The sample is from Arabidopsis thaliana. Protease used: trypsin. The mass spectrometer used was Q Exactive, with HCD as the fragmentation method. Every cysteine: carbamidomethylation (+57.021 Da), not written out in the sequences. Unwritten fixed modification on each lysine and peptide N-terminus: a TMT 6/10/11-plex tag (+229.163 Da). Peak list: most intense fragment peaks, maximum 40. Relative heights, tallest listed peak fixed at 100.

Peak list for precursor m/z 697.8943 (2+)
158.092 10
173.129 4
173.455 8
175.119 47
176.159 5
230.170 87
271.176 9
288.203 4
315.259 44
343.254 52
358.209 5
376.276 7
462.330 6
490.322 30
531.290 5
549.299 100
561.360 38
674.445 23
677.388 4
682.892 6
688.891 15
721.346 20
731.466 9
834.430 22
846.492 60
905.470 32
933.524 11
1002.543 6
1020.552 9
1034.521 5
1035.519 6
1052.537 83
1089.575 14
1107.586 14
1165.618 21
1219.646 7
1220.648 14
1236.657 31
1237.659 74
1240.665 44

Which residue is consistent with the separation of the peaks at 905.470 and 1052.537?
The residue mass of phenylalanine (F) is 147.068, which matches the gap of 147.067.

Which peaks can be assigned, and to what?
y1 +R (175.12) | y2 +L (288.20) | y5 +SSS (549.30) | y7 +GD (721.35) | y8 +L (834.43) | y9 +A (905.47) | y10 +F (1052.54) | b1 +I (343.25) | b2 +F (490.32) | b3 +A (561.36) | b4 +L (674.45) | b5 +G (731.47) | b6 +D (846.49) | b7 +S (933.52) | b8 +S (1020.55) | b9 +S (1107.59) | y1-NH3 (158.09) | y2-NH3 (271.18) | y3-NH3 (358.21) | y5-H2O (531.29) | y10-H2O (1034.52) | y10-NH3 (1035.52) | b8-H2O (1002.54) | b9-H2O (1089.58) | a1 (315.26) | a2 (462.33) | precursor-H2O(2+) (688.89) | cleaved tag (230.17)

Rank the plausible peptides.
{"IFALGDSSSLR": 0.99}

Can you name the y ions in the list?
y1, y2, y5, y7, y8, y9 and y10.

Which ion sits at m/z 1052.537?
Ion y10 is the peak at m/z 1052.537: the last 10 residues (FALGDSSSLR), charge 1+.

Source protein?
Alternative NAD(P)H-ubiquinone oxidoreductase C1, chloroplastic/mitochondrial (NDC1, Q8GXR9), residues 391 to 401 (other genes whose proteins hold it: 1).

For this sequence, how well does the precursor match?
The error is -2.0 ppm, given a calculated m/z of 697.8957.